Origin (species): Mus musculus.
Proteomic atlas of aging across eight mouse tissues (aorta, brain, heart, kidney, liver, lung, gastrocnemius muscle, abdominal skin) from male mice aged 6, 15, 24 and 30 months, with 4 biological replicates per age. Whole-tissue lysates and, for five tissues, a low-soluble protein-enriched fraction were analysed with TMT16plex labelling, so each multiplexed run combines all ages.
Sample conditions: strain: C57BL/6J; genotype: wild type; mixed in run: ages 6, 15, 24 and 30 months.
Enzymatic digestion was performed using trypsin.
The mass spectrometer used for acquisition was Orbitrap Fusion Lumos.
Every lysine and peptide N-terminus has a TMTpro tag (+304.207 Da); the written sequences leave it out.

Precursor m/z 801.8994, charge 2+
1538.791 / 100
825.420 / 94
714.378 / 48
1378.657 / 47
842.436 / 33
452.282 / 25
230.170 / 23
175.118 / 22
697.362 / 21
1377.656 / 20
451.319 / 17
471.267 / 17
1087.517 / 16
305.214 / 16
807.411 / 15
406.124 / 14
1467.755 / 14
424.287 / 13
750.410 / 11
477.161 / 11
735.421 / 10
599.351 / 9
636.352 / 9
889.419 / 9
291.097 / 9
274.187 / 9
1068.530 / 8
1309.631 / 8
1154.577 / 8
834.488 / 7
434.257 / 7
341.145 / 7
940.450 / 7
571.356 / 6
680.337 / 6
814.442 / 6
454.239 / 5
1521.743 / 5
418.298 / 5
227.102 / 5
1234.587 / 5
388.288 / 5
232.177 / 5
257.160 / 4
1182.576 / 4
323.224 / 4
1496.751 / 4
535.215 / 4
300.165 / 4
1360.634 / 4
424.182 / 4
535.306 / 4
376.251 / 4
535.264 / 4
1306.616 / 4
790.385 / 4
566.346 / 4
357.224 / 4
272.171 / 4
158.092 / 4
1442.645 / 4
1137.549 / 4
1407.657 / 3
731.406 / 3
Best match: FFDQPENM[Oxidation]VR, confident, 99%
Modified residues: oxidation on M8
Mass error: +0.6 ppm
Matched intensity: 48%
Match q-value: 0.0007
Protein match: UDP-glucuronosyltransferase 3A2 (Ugt3a2, Q8JZZ0)
Protein's organism: Mus musculus
Cleavage: one end was not made by the enzyme
Order not fixed by the main ion series: P5-E6
Peaks accounted for:
y1	175.118
y2	274.187
y4	535.264
y7	889.419
b1	452.282
b2	599.351
b3	714.378
b4	842.436
b6	1068.530
b7	1182.576
y1-NH3	158.092
y2-NH3	257.160
y3-CH4SO	357.224
y4-CH4SO	471.267
y6-CH4SO	697.362
y7-CH4SO	825.420
y8-CH4SO	940.450
y9-CH4SO	1087.517
a1	424.287
a2	571.356
a4	814.442
a7	1154.577
DQP internal	341.145
whole tag	305.214